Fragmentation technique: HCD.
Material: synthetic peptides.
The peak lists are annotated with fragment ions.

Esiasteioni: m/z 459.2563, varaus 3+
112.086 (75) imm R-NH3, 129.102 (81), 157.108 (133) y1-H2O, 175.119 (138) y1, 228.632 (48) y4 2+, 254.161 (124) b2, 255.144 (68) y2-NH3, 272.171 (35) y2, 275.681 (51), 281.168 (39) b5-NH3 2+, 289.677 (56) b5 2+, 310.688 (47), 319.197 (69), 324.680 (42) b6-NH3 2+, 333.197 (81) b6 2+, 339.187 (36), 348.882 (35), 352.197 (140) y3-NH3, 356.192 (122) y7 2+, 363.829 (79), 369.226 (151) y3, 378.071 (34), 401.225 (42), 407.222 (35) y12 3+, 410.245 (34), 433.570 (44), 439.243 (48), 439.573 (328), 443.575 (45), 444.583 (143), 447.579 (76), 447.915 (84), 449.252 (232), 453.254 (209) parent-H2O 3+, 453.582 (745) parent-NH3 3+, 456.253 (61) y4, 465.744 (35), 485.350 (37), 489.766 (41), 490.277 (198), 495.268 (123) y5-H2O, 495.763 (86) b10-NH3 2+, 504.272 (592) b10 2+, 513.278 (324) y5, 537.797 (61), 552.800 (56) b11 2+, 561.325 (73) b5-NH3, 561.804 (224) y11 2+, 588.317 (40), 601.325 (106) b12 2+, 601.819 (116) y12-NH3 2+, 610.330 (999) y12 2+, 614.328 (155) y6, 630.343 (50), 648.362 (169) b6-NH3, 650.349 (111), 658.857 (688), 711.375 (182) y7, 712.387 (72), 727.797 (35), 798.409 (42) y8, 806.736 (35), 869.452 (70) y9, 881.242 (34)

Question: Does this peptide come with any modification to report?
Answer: No, none.

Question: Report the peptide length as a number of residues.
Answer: It contains 13 residues.

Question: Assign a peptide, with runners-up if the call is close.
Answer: RPPRASPTGSPPR
ID confidence: confident, 99%